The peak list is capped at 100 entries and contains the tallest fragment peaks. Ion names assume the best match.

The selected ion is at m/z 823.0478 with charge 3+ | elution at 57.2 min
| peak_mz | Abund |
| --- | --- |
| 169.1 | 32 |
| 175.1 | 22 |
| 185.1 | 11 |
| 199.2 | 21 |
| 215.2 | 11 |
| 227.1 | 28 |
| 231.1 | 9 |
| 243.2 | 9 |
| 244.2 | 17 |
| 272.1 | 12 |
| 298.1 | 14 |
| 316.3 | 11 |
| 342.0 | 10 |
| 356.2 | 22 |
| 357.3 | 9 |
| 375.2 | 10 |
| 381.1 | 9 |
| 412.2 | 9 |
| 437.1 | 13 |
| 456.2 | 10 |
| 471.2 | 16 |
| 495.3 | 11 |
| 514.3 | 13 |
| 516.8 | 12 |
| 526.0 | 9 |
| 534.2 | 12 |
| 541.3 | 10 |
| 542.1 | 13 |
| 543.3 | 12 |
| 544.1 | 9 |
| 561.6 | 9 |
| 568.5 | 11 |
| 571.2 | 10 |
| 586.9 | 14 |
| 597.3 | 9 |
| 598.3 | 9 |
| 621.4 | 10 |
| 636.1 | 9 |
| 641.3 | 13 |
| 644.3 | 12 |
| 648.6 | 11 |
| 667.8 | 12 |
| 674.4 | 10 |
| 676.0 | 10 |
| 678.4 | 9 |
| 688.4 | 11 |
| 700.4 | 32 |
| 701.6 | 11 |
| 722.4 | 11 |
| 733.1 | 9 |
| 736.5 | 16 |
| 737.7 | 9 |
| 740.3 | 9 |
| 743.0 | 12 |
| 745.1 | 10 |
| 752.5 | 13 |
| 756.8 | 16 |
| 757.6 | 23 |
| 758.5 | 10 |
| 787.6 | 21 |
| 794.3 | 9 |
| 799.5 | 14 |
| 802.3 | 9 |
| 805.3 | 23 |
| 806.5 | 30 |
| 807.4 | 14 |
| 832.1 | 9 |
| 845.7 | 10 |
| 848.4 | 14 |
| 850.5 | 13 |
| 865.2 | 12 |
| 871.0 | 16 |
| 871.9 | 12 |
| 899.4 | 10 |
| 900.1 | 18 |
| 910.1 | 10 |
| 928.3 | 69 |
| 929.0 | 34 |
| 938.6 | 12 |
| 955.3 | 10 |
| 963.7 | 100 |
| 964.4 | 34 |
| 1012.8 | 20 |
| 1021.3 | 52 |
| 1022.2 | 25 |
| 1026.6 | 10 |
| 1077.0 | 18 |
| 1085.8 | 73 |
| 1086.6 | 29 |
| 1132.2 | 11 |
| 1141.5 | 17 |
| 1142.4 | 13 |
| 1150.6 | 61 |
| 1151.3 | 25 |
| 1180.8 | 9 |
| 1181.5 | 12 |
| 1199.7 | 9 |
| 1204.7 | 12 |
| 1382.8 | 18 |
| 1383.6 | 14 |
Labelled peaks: b2 = 169.1 | y1 = 175.1 | b3 = 298.1 | b5 = 542.1 | y12++ = 700.4 | y6 = 736.5 | y6 isotope = 737.7 | y14++ = 806.5 | y7-NH3 = 848.4 | y15++ = 871.0 | y16++ = 899.4 | y17++ = 928.3 | b10 = 955.3 | y18++ = 963.7 | y19++ = 1021.3 | y20++ = 1085.8 | y9-NH3 = 1181.5
Candidate: APEEDAGGEVLGGSFWEAGNYRR (99%)
Chemical formula: C107H155N31O37; Error: +0.6 ppm; Explained intensity: 31%; Protein: Protein kinase C and casein kinase II substrate protein 3 (Pacsin3, Q99JB8); Protein's organism: Mus musculus; Residues the ladder does not order: A1-P2, G12-E17, A18-R22

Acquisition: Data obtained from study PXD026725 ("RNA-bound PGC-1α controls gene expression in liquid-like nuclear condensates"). In terms of species, the sample is from Mus musculus. The study asks how the C-terminal domain of the transcriptional coactivator PGC-1α binds RNA and assembles protein complexes in muscle cells. Recombinant His-tagged PGC-1α CTD was used to pull down interacting proteins from C2C12 myotube nuclear extracts, with or without RNase treatment, against no-bait controls; TMT proteomics was also performed. The protease used was trypsin. The fragment scans are low resolution (about ±0.5 m/z).